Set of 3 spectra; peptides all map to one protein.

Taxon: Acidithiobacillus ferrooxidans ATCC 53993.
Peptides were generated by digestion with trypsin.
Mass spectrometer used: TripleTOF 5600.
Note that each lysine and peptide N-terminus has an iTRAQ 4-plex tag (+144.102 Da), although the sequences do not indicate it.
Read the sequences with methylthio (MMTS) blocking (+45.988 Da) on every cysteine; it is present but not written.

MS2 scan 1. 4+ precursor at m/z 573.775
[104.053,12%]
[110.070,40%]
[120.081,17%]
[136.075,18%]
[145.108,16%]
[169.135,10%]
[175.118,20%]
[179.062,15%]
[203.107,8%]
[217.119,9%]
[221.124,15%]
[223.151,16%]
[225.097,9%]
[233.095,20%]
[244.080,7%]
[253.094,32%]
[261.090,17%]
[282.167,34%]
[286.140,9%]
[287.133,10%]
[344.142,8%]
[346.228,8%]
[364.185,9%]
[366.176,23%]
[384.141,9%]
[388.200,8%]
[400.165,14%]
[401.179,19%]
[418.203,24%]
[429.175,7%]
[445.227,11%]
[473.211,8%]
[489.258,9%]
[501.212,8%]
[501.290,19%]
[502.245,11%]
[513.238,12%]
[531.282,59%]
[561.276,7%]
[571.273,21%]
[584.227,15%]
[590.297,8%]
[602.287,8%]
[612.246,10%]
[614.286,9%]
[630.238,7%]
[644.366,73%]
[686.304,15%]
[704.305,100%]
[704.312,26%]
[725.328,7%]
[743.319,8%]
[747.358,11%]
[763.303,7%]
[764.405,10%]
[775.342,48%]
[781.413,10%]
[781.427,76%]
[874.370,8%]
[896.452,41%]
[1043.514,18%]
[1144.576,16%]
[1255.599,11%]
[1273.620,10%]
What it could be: {"HYGSDALMETFDHLINER": "high"}
Assignments:
[104.053,12%] [imm M]
[110.070,40%] [imm H]
[120.081,17%] [imm F]
[136.075,18%] [imm Y]
[145.108,16%] [tag ion]
[169.135,10%] [?]
[175.118,20%] [y1]
[179.062,15%] [?]
[203.107,8%] [?]
[217.119,9%] [?]
[221.124,15%] [?]
[223.151,16%] [?]
[225.097,9%] [?]
[233.095,20%] [internal-ME-CO]
[244.080,7%] [?]
[253.094,32%] [?]
[261.090,17%] [internal-ME]
[282.167,34%] [b1]
[286.140,9%] [b4-H2O(2+)]
[287.133,10%] [y2-NH3]
[344.142,8%] [?]
[346.228,8%] [?]
[364.185,9%] [?]
[366.176,23%] [internal-DHL]
[384.141,9%] [?]
[388.200,8%] [?]
[400.165,14%] [?]
[401.179,19%] [y3-NH3]
[418.203,24%] [y3]
[429.175,7%] [?]
[445.227,11%] [b2]
[473.211,8%] [?]
[489.258,9%] [?]
[501.212,8%] [?]
[501.290,19%] [?]
[502.245,11%] [b3]
[513.238,12%] [?]
[531.282,59%] [y4]
[561.276,7%] [?]
[571.273,21%] [b4-H2O]
[584.227,15%] [?]
[590.297,8%] [?]
[602.287,8%] [?]
[612.246,10%] [?]
[614.286,9%] [?]
[630.238,7%] [?]
[644.366,73%] [y5]
[686.304,15%] [b5-H2O]
[704.305,100%] [?]
[704.312,26%] [b5]
[725.328,7%] [?]
[743.319,8%] [?]
[747.358,11%] [?]
[763.303,7%] [?]
[764.405,10%] [y6-NH3]
[775.342,48%] [b6]
[781.413,10%] [?]
[781.427,76%] [y6]
[874.370,8%] [?]
[896.452,41%] [y7]
[1043.514,18%] [y8]
[1144.576,16%] [y9]
[1255.599,11%] [y10-H2O]
[1273.620,10%] [y10]

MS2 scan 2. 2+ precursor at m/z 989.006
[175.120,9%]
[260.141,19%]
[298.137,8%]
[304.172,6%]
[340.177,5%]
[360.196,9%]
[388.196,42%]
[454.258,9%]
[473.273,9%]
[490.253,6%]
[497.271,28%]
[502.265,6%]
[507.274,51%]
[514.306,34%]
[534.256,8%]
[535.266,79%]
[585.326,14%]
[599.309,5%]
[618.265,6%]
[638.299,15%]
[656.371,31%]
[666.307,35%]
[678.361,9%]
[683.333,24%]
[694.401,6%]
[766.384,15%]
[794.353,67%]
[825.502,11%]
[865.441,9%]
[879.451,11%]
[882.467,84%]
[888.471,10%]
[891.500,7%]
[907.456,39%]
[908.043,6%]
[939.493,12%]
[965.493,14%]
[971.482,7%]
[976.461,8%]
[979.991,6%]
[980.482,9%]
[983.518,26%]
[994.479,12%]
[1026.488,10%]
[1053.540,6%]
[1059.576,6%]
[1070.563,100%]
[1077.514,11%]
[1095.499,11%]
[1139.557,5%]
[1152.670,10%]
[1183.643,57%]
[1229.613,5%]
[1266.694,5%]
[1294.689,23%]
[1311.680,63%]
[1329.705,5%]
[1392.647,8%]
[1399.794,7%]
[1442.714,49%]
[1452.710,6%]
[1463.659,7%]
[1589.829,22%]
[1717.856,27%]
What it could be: {"DQFMQISTPEAAPLER": "high"}
Assignments:
[175.120,9%] [y1]
[260.141,19%] [b1]
[298.137,8%] [?]
[304.172,6%] [?]
[340.177,5%] [?]
[360.196,9%] [a2]
[388.196,42%] [b2]
[454.258,9%] [?]
[473.273,9%] [?]
[490.253,6%] [?]
[497.271,28%] [y4-NH3]
[502.265,6%] [?]
[507.274,51%] [a3]
[514.306,34%] [y4]
[534.256,8%] [?]
[535.266,79%] [b3]
[585.326,14%] [y5]
[599.309,5%] [?]
[618.265,6%] [?]
[638.299,15%] [?]
[656.371,31%] [y6]
[666.307,35%] [b4]
[678.361,9%] [?]
[683.333,24%] [?]
[694.401,6%] [?]
[766.384,15%] [?]
[794.353,67%] [b5]
[825.502,11%] [?]
[865.441,9%] [y8-NH3]
[879.451,11%] [a6]
[882.467,84%] [y8]
[888.471,10%] [?]
[891.500,7%] [?]
[907.456,39%] [b6]
[908.043,6%] [?]
[939.493,12%] [?]
[965.493,14%] [y9-H2O]
[971.482,7%] [?]
[976.461,8%] [b7-H2O]
[979.991,6%] [precursor-H2O(2+)]
[980.482,9%] [precursor-NH3(2+)]
[983.518,26%] [y9]
[994.479,12%] [b7]
[1026.488,10%] [?]
[1053.540,6%] [y10-NH3]
[1059.576,6%] [?]
[1070.563,100%] [y10]
[1077.514,11%] [b8-H2O]
[1095.499,11%] [?]
[1139.557,5%] [?]
[1152.670,10%] [?]
[1183.643,57%] [y11]
[1229.613,5%] [?]
[1266.694,5%] [?]
[1294.689,23%] [y12-NH3]
[1311.680,63%] [y12]
[1329.705,5%] [?]
[1392.647,8%] [b11]
[1399.794,7%] [?]
[1442.714,49%] [y13]
[1452.710,6%] [?]
[1463.659,7%] [?]
[1589.829,22%] [y14]
[1717.856,27%] [y15]

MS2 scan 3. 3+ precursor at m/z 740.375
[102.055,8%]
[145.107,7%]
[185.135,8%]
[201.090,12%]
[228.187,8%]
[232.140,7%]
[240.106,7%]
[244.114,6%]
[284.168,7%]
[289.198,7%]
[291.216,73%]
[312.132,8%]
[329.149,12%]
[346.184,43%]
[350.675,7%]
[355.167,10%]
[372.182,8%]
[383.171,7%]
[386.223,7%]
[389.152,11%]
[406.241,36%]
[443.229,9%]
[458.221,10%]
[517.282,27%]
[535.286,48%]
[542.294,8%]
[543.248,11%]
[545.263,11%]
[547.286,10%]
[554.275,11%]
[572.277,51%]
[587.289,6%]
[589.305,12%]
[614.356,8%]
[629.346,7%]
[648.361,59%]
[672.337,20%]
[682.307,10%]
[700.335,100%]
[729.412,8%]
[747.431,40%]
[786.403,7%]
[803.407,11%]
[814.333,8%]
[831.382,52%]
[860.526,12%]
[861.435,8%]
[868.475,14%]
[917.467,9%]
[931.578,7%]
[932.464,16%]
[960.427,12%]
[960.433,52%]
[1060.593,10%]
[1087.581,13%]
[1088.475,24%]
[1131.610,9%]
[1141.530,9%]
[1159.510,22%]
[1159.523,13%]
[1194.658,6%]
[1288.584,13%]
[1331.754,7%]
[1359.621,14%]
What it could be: {"SNPEQMEQAEALVLEDK": "high"}
Assignments:
[102.055,8%] [imm E]
[145.107,7%] [tag ion]
[185.135,8%] [?]
[201.090,12%] [?]
[228.187,8%] [?]
[232.140,7%] [b1]
[240.106,7%] [?]
[244.114,6%] [?]
[284.168,7%] [?]
[289.198,7%] [?]
[291.216,73%] [y1]
[312.132,8%] [?]
[329.149,12%] [?]
[346.184,43%] [b2]
[350.675,7%] [?]
[355.167,10%] [?]
[372.182,8%] [?]
[383.171,7%] [?]
[386.223,7%] [?]
[389.152,11%] [?]
[406.241,36%] [y2]
[443.229,9%] [b3]
[458.221,10%] [?]
[517.282,27%] [y3-H2O]
[535.286,48%] [y3]
[542.294,8%] [?]
[543.248,11%] [?]
[545.263,11%] [?]
[547.286,10%] [?]
[554.275,11%] [b4-H2O]
[572.277,51%] [b4]
[587.289,6%] [?]
[589.305,12%] [?]
[614.356,8%] [?]
[629.346,7%] [?]
[648.361,59%] [y4]
[672.337,20%] [?]
[682.307,10%] [?]
[700.335,100%] [b5]
[729.412,8%] [y5-H2O]
[747.431,40%] [y5]
[786.403,7%] [?]
[803.407,11%] [?]
[814.333,8%] [?]
[831.382,52%] [b6]
[860.526,12%] [y6]
[861.435,8%] [?]
[868.475,14%] [?]
[917.467,9%] [?]
[931.578,7%] [?]
[932.464,16%] [?]
[960.427,12%] [b7]
[960.433,52%] [?]
[1060.593,10%] [y8]
[1087.581,13%] [?]
[1088.475,24%] [b8]
[1131.610,9%] [?]
[1141.530,9%] [?]
[1159.510,22%] [?]
[1159.523,13%] [b9]
[1194.658,6%] [?]
[1288.584,13%] [b10]
[1331.754,7%] [?]
[1359.621,14%] [b11]

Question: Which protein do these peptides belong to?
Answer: Trigger factor (tig, B7J789).

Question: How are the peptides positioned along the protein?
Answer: DQFMQISTPEAAPLER (5-20), HYGSDALMETFDHLINER (64-81), SNPEQMEQAEALVLEDK (385-401).

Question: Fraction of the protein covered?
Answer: Of the 434 residues in the protein, the peptides cover 51, or 12%.